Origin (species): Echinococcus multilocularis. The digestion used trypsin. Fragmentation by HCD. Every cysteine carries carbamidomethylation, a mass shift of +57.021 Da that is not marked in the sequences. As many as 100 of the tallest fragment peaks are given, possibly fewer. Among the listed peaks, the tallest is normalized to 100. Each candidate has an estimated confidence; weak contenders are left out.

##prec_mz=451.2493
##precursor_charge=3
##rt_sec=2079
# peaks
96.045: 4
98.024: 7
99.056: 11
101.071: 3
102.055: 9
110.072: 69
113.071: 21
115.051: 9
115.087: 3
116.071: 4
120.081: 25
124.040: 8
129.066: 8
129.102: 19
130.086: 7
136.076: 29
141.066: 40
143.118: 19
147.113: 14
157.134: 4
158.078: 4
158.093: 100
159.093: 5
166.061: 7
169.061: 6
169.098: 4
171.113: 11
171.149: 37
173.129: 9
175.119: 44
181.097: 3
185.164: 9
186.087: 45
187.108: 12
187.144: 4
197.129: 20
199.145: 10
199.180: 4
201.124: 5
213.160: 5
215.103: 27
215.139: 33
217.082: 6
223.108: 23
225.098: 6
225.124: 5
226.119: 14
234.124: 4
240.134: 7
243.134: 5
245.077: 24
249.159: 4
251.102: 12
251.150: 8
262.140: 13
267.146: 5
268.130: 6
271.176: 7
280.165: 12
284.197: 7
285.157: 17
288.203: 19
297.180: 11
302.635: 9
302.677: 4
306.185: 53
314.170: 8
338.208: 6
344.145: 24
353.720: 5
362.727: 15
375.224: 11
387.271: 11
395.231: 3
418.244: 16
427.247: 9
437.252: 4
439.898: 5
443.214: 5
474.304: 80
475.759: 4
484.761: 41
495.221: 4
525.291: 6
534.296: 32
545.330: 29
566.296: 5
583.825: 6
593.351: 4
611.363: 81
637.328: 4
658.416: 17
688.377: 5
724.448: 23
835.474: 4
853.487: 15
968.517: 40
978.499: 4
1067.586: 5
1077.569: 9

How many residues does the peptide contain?
A total of 12 residues.

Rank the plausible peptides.
* NAVVDEIHSVLR: very high, 99%

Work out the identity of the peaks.
158.093 a2; 611.363 y5; 474.304 y4; 110.072 imm H; 306.185 y5++; 186.087 b2; 175.119 y1; 484.761 y8++; 968.517 y8; 171.149 internal VV-CO; 215.139 internal EI-CO; 534.296 y9++; 215.103 internal VD; 245.077 internal DE; 344.145 internal VDE; 724.448 y6; 143.118 internal AV-CO; 288.203 y2; 285.157 b3; 418.244 y7-H2O++; 853.487 y7; 362.727 y6++; 187.108 internal SV; 387.271 y3; 171.113 internal AV; 297.180 y5-H2O++; 199.145 internal VV; 185.164 internal VL-CO; 102.055 imm E; 427.247 y7++; 314.170 internal VVD; 251.150 internal IH; 271.176 y2-NH3; 268.130 b3-NH3; 583.825 y10++; 525.291 y9-H2O++; 169.061 b2-NH3; 217.082 internal DE-CO; 225.098 internal HS; 1067.586 y9; 353.720 y6-H2O++; 267.146 b3-H2O; 225.124 internal EI-H2O; 443.214 internal VVDE; 213.160 internal VL; 243.134 internal EI; 169.098 internal SV-H2O; 475.759 y8-H2O++; 495.221 internal DEIH; 835.474 y7-H2O; 437.252 internal IHSV; 593.351 y5-H2O

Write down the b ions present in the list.
b2 and b3.

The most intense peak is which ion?
m/z 158.093 represents a2, namely the first 2 residues (NA), charge 1+, minus CO.

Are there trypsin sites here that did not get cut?
There are none.

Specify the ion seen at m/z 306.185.
m/z 306.185 is y5++: the last 5 residues (HSVLR), charge 2+.